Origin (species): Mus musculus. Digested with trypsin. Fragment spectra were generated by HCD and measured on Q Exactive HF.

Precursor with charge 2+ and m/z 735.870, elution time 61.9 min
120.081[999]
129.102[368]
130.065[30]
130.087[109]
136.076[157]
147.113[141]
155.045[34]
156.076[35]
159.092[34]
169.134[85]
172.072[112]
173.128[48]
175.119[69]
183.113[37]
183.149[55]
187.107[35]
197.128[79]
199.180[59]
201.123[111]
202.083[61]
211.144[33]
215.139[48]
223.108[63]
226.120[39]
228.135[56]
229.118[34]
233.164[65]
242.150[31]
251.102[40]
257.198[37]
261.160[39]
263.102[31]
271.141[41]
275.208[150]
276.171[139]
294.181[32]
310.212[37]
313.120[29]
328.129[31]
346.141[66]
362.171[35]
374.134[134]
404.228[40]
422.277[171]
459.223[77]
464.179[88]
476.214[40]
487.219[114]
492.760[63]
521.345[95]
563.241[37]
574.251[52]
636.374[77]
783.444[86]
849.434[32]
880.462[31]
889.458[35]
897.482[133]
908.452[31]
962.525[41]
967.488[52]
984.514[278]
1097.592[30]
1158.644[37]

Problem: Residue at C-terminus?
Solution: K, lysine.

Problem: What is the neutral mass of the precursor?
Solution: The calculation (m/z − 1.00728) × 2 returns 1469.725 Da.

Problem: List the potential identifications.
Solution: [Gln->pyro-Glu]-QDFLSNFDVFKK, 99%

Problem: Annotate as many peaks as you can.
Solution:
- 120.081: F immonium
- 129.102: y1-H2O
- 130.087: y1-NH3
- 147.113: y1
- 173.128: internal LS-CO
- 183.113: internal LS-H2O
- 201.123: internal LS
- 202.083: internal SN
- 233.164: internal FL-CO
- 257.198: y2-H2O
- 261.160: internal FL
- 263.102: internal DF
- 275.208: y2
- 276.171: internal FK
- 346.141: a3
- 362.171: internal FDV
- 374.134: b3
- 422.277: y3
- 459.223: a4
- 464.179: internal SNFD
- 476.214: internal NFDV
- 487.219: b4
- 492.760: y8(2+)
- 521.345: y4
- 574.251: b5
- 636.374: y5
- 783.444: y6
- 880.462: y7-NH3
- 897.482: y7
- 967.488: y8-NH3
- 984.514: y8
- 1097.592: y9

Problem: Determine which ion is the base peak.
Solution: Peak at m/z 120.081, assigned F immonium: the immonium ion of phenylalanine.